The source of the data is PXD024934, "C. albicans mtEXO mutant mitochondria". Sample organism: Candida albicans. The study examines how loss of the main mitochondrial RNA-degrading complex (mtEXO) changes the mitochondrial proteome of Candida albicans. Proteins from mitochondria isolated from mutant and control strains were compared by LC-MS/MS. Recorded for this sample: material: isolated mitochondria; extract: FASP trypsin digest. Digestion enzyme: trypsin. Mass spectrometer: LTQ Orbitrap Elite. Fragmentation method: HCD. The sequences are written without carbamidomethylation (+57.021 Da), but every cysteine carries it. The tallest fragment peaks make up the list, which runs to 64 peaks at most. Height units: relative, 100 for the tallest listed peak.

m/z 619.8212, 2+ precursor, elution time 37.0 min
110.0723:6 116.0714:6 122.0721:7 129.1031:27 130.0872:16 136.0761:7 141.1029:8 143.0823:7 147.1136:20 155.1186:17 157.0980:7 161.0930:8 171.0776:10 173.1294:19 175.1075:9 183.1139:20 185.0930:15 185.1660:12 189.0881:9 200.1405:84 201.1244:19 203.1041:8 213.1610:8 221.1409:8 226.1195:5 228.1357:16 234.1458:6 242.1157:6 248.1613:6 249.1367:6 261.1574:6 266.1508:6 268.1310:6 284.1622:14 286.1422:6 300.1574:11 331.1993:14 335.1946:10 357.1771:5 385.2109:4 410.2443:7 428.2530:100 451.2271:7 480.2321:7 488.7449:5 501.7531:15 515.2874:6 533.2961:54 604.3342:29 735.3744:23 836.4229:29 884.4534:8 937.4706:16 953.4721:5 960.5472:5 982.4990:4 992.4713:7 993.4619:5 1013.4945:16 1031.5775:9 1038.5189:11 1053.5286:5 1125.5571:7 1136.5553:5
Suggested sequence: LSTTTMAPTSTK
Assignment confidence: high
Mods: none; Theoretical neutral mass: 1237.6224 Da; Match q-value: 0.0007; Protein's organism: Candida albicans
Fragment matches:
129.1031 → y1-H2O
130.0872 → y1-NH3
147.1136 → y1
173.1294 → a2
183.1139 → b2-H2O
201.1244 → b2
248.1613 → y2
268.1310 → PTS-H2O internal
284.1622 → b3-H2O
286.1422 → PTS internal
335.1946 → y3
357.1771 → APTS internal
385.2109 → b4-H2O
515.2874 → y5-H2O
533.2961 → y5
604.3342 → y6
735.3744 → y7
836.4229 → y8
937.4706 → y9
1038.5189 → y10
1125.5571 → y11